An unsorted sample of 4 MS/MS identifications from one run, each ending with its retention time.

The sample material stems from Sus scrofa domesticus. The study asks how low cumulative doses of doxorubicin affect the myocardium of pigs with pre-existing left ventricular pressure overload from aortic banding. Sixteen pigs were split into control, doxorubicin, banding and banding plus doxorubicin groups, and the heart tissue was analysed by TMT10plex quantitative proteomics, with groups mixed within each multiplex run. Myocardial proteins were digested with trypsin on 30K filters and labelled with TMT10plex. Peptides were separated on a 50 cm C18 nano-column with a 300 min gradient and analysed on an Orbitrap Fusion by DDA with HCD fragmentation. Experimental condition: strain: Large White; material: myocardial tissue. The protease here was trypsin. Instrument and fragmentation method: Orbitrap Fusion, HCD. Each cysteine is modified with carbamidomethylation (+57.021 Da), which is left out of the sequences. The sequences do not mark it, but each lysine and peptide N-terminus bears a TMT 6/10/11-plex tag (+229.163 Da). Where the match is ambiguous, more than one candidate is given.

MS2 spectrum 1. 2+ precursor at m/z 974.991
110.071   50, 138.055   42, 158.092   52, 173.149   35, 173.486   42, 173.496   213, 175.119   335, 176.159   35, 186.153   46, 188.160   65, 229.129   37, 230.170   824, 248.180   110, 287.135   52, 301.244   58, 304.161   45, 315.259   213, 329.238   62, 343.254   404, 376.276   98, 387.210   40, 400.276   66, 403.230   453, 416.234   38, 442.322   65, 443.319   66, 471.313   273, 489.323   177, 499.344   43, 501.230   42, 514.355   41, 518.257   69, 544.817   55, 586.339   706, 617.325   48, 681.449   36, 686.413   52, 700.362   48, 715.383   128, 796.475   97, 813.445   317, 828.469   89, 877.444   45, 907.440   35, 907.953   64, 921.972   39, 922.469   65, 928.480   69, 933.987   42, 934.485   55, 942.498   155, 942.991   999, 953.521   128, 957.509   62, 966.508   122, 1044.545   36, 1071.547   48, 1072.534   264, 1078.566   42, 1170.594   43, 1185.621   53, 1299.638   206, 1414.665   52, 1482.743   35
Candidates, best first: {"LQN(deam)EIEDLM(ox)VDVER": "99%"}
Labelled peaks:
* 158.092 = y1-17
* 175.119 = y1
* 230.170 = intact tag
* 287.135 = y2-17
* 304.161 = y2
* 315.259 = a1
* 343.254 = b1
* 403.230 = y3
* 443.319 = a2
* 471.313 = b2
* 501.230 = y4-17
* 518.257 = y4
* 586.339 = b3
* 617.325 = y5
* 700.362 = y6-64
* 715.383 = b4
* 813.445 = y7-64
* 828.469 = b5
* 877.444 = y7
* 942.991 = parent-64^2
* 957.509 = b6
* 1044.545 = a7
* 1072.534 = b7
* 1170.594 = y10-64
* 1185.621 = b8
* 1299.638 = y11-64
* 1414.665 = y12-64
* 1482.743 = b11-64
Elution time: 156.0 minutes

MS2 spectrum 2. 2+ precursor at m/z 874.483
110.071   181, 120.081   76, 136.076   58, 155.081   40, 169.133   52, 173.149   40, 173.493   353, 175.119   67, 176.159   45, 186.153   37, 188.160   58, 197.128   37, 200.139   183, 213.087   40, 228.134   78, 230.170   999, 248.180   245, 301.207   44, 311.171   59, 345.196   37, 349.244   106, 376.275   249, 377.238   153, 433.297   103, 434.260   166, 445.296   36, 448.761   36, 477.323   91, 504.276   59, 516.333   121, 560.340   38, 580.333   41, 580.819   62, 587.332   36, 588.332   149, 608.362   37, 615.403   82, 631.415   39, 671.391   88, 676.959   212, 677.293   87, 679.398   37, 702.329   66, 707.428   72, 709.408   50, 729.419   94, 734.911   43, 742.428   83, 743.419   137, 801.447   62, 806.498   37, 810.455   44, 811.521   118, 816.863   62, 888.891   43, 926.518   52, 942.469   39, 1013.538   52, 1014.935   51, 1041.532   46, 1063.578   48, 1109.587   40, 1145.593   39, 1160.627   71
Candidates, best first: {"FGPGPPCVSKPF": "99%"}
Labelled peaks:
* 120.081 = Imm-F
* 230.170 = intact tag
* 349.244 = a1
* 377.238 = b1
* 434.260 = b2
* 560.340 = a4
* 580.819 = y8^2
* 588.332 = b4
* 707.428 = y4
* 734.911 = b10-17^2
* 743.419 = b10^2
* 806.498 = y5
* 942.469 = b7
* 1013.538 = a8
* 1041.532 = b8
* 1063.578 = y7
* 1160.627 = y8
Elution time: 147.0 minutes

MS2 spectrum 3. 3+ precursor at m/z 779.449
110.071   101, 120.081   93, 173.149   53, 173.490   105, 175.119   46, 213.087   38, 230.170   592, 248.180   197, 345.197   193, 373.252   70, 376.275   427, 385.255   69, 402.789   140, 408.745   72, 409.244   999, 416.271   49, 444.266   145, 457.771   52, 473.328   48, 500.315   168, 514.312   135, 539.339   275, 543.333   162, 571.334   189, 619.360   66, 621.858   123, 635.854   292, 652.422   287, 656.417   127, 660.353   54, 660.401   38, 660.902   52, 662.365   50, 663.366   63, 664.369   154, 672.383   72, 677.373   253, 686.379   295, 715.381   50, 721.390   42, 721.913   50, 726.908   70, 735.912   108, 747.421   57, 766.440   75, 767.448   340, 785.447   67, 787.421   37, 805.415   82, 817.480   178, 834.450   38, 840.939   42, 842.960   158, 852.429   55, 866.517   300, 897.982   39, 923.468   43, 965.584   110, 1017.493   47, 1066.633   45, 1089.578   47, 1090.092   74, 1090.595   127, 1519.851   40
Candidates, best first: {"N(deam)KDPLNETVVDLYK": "99%"}
Labelled peaks:
* 213.087 = int(DP)
* 230.170 = intact tag
* 345.197 = b1
* 376.275 = y1
* 409.244 = b3^2
* 457.771 = b4^2
* 514.312 = b5^2
* 539.339 = y2
* 571.334 = b6^2
* 635.854 = b7^2
* 652.422 = y3
* 677.373 = b8-18^2
* 686.379 = b8^2
* 726.908 = b9-18^2
* 735.912 = b9^2
* 767.448 = y4
* 785.447 = b10^2
* 817.480 = b3
* 834.450 = b11-17^2
* 842.960 = b11^2
* 866.517 = y5
* 965.584 = y6
* 1066.633 = y7
* 1519.851 = y11
Elution time: 140.8 minutes

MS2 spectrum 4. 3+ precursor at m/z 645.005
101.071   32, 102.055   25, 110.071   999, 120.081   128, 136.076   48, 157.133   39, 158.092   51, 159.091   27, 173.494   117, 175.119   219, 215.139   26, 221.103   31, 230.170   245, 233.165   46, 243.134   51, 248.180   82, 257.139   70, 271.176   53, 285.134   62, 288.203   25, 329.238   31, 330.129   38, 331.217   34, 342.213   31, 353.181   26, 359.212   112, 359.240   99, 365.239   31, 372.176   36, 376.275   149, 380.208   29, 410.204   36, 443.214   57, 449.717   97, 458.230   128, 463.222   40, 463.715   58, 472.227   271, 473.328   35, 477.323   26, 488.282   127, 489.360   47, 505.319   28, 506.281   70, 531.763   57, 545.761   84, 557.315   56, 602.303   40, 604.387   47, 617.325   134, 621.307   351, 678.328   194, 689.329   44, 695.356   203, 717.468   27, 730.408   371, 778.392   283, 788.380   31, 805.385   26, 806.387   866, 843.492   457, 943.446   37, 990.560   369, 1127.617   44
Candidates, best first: {"EFN(deam)GQHFILEEAIR": "99%"}
Labelled peaks:
* 101.071 = Imm-Q
* 102.055 = Imm-E
* 110.071 = Imm-H
* 120.081 = Imm-F
* 158.092 = y1-17
* 175.119 = y1
* 215.139 = int(LE-28)
* 230.170 = intact tag
* 243.134 = int(LE)
* 257.139 = int(HF-28)
* 271.176 = y2-17
* 285.134 = int(HF)
* 288.203 = y2
* 330.129 = int(EEA)
* 331.217 = a1
* 342.213 = y3-17
* 359.212 = b1
* 359.240 = y3
* 372.176 = int(LEE)
* 443.214 = int(LEEA)
* 463.222 = b6-18^2
* 463.715 = b6-17^2
* 472.227 = b6^2
* 488.282 = y4
* 506.281 = b2
* 545.761 = b7^2
* 602.303 = b8^2
* 617.325 = y5
* 621.307 = b3
* 678.328 = b4
* 730.408 = y6
* 778.392 = a5
* 788.380 = b5-18
* 806.387 = b5
* 843.492 = y7
* 943.446 = b6
* 990.560 = y8
* 1127.617 = y9
Elution time: 140.3 minutes